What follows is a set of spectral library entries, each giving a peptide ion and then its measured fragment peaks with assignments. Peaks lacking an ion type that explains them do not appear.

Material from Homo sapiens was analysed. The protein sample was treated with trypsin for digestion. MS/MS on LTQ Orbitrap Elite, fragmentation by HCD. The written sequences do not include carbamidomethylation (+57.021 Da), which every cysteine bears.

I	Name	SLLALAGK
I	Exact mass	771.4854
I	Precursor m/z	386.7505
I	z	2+
m/z          intensity    annotation
--------------------------------------
129.102      4            y1-H2O
130.086      2            y1-NH3
147.113      5            y1
157.134      5            internal LA-CO
173.128      100          a2
185.128      11           internal LA
186.124      4            y2-H2O
201.124      20           b2
204.134      19           y2
242.151      1            internal LAG
256.166      2            internal ALA
275.172      25           y3
298.213      8            internal LLA
313.188      3            internal ALAG
314.207      2            b3
369.248      2            internal LALA
459.293      27           y5
572.376      43           y6
685.464      2            y7
END
P(correct): 99%